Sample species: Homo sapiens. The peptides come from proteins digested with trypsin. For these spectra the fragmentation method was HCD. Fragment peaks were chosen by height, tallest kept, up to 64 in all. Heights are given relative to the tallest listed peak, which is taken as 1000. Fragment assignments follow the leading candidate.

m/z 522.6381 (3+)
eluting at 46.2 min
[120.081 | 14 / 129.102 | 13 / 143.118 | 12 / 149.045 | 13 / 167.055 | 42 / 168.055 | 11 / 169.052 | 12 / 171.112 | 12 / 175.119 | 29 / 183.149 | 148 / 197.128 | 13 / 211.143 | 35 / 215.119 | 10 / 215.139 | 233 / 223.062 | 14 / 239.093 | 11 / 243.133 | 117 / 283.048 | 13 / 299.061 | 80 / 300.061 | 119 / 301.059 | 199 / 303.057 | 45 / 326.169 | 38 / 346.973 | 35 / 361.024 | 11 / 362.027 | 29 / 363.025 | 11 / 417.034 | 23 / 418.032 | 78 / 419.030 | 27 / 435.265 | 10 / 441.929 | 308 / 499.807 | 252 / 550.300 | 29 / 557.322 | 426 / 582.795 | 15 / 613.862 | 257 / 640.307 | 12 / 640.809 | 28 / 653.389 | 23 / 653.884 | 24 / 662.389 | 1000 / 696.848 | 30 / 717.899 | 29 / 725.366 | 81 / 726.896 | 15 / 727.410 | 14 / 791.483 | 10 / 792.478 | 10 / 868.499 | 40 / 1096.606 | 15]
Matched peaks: 175.119 (y1) | 499.807 (y9²⁺) | 557.322 (y10²⁺) | 613.862 (y11²⁺) | 662.389 (y12²⁺) | 441.929 (y12³⁺) | 243.133 (b2) | 868.499 (y8-NH3) | 1096.606 (y10-NH3) | 653.389 (y12-H2O²⁺) | 717.899 (y13-H2O²⁺) | 215.139 (a2) | 183.149 (internal-PI-CO) | 211.143 (internal-PI) | 326.169 (internal-PID)
Matches:
1) LEPIDLPRVITSGR	probable, 90%
Modified residues: none | Calculated monoisotopic mass: 1564.8937 Da | Matched intensity: 72% | Cleavages seen: 5 of 13 | Order not fixed by the main ion series: L1-E2, L6-G13